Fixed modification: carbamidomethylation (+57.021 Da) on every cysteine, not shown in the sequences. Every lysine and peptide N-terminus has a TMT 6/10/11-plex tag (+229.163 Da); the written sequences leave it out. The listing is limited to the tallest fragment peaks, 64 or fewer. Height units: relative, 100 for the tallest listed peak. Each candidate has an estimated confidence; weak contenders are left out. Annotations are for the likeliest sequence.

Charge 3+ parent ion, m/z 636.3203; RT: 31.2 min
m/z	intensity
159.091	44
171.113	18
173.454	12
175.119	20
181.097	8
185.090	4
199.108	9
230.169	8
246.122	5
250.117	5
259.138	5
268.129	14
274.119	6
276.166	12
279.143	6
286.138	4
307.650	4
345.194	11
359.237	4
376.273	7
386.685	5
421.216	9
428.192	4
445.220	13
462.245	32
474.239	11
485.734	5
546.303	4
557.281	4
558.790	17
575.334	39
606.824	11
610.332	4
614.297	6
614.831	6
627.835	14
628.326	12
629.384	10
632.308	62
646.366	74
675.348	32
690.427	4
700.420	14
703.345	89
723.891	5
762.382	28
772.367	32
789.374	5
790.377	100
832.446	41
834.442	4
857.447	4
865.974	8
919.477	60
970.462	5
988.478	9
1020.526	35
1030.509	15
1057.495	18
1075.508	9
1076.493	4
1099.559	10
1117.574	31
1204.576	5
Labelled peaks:
mz,ion
159.091,Imm-W
171.113,internal PT-CO
175.119,y1
181.097,internal PT-H2O
185.090,internal SP
199.108,internal PT
230.169,tag ion
246.122,internal SW-CO
259.138,y2-NH3
268.129,internal SPT-H2O
274.119,internal SW
276.166,y2
286.138,internal SPT
345.194,b1
445.220,y3-NH3
462.245,y3
474.239,b2
557.281,b3-H2O
575.334,y4
614.297,b4-H2O
632.308,b4
646.366,y5
675.348,a5
703.345,b5
762.382,a6
772.367,b6-H2O
790.377,b6
832.446,y6
919.477,y7
970.462,b8-H2O
988.478,b8
1020.526,y8
1057.495,b9-H2O
1075.508,b9
1099.559,y9-H2O
1117.574,y9
Likeliest peptide: DETGASPTSWAIWTR
How sure: very high
PTMs: only the fixed ones | Share of listed intensity explained: 81% | Bonds covered: 13 of 14 | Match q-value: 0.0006

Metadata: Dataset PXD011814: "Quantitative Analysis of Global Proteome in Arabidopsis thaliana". Source organism: Arabidopsis thaliana. Sample conditions: material: seedling. Digestion of the proteins employed trypsin. The instrument in this experiment was Q Exactive; ions were fragmented by HCD.